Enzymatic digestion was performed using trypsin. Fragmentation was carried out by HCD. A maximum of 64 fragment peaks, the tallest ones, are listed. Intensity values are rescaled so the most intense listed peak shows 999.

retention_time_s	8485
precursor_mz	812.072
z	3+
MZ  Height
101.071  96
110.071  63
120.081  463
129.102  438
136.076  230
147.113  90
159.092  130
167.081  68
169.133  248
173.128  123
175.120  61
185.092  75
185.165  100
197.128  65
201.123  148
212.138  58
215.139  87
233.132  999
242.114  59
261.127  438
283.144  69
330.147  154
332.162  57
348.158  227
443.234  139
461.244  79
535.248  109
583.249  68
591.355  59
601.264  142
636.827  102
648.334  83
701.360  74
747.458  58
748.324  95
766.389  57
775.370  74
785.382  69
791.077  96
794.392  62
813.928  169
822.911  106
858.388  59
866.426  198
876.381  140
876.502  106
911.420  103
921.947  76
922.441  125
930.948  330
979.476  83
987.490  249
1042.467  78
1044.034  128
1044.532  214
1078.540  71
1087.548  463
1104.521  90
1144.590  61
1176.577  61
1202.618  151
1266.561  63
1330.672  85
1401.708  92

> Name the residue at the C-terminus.
Residue: lysine (K).

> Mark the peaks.
233.132: a2
120.081: Imm-F
1087.548: y19^2
129.102: y1-18
261.127: b2
930.948: y16^2
987.490: y17^2
348.158: b3
1044.532: y18^2+i
866.426: y15^2
330.147: b3-18
1202.618: y10
201.123: int IS
443.234: b4-18
159.092: Imm-W
1044.034: y18^2
922.441: b16^2
173.128: int IS-28
876.502: y7
822.911: y14^2
101.071: Imm-Q
1401.708: y12
147.113: y1
1330.672: y11
461.244: b4
921.947: y16-18^2
185.092: int PS
701.360: y12^2
1078.540: y19-18^2
167.081: int PS-18
197.128: b2-64
794.392: y13^2
591.355: y5
747.458: y6
332.162: int PSF

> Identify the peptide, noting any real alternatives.
M(+15.99)ISLIESGWAQNPDERPSFLK - 99%

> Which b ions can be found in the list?
b2, b3, b4 and b16.